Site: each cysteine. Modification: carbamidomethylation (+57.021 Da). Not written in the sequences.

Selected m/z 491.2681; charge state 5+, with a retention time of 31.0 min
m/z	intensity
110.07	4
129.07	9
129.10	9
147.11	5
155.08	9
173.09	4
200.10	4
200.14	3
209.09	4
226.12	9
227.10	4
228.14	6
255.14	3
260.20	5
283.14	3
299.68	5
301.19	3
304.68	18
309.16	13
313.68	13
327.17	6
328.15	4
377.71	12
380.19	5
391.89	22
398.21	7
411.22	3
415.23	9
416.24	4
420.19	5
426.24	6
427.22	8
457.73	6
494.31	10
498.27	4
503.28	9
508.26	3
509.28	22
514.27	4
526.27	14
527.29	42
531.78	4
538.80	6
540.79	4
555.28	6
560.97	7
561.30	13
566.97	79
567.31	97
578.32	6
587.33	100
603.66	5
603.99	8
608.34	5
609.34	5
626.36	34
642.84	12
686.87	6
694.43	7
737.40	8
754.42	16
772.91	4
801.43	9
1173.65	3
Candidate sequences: {"KAPETVQPGATAQPASSHSLPHIK": "firm"}
PTMs: none
Backbone bonds with an ion: 17 of 23
From protein: SHC-transforming protein 4 (SHC4, Q6S5L8)
Taxon: Homo sapiens
Neutral mass: 2451.304 Da
Residues the ladder does not order: K1-A2, P3-E4, A12-Q13, S19-L20, P21-H22
Fragment annotation:
- 110.07: imm H
- 129.07: internal-GA
- 129.10: y(1)-H2O
- 147.11: y(1)
- 155.08: internal-PG
- 173.09: internal-AT
- 200.10: internal-AQ
- 200.14: b(2)
- 209.09: internal-PE-H2O
- 226.12: internal-QP
- 227.10: internal-PE
- 228.14: internal-VQ
- 255.14: b(5)-H2O++
- 260.20: y(2)
- 283.14: internal-QPG
- 304.68: b(6)-H2O++
- 313.68: b(6)++
- 327.17: internal-PGAT
- 328.15: internal-PET
- 377.71: b(7)++
- 391.89: y(11)+++
- 398.21: internal-TAQP
- 416.24: y(7)++
- 426.24: b(4)
- 427.22: internal-PETV
- 494.31: y(4)
- 503.28: y(9)++
- 509.28: b(5)-H2O
- 526.27: internal-PGATAQ
- 527.29: b(5)
- 531.78: b(11)-H2O++
- 538.80: y(10)++
- 540.79: b(11)++
- 555.28: internal-PETVQ
- 566.97: y(17)+++
- 567.31: b(12)-H2O++
- 578.32: y(11)-H2O++
- 587.33: y(11)++
- 608.34: b(6)-H2O
- 626.36: b(6)
- 642.84: y(12)-NH3++
- 686.87: y(13)++
- 694.43: y(6)
- 737.40: y(14)++
- 754.42: b(7)
- 772.91: y(15)++
- 801.43: y(16)++
- 1173.65: y(11)

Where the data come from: Origin (species): Homo sapiens. Tandem mass spectra were obtained by HCD.